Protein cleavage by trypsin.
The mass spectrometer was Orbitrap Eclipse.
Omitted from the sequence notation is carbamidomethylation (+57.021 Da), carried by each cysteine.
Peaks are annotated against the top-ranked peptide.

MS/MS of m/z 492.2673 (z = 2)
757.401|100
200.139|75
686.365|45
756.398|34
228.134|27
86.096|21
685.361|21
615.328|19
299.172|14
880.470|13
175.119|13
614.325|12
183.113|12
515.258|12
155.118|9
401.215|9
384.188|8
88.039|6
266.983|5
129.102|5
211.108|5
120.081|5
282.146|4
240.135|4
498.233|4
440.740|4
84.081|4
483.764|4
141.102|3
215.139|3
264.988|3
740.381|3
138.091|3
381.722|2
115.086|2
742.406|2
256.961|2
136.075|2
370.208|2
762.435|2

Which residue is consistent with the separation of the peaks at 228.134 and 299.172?
The gap comes to 71.038. The residue that fits is alanine (A), residue mass 71.037.

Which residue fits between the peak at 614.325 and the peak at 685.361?
A gap of 71.036 fits alanine (A), residue mass 71.037.

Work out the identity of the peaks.
175.119 y1; 401.215 y3; 515.258 y4; 614.325 y5; 685.361 y6; 756.398 y7; 228.134 b2; 299.172 b3; 370.208 b4; 384.188 y3-17; 498.233 y4-17; 211.108 b2-17; 282.146 b3-17; 200.139 a2; 86.096 Imm-L/I

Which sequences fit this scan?
NLAAVNPER, probability 0.99

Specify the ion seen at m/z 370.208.
At m/z 370.208 the ion is b4, which denotes the first 4 residues (NLAA), charge 1+.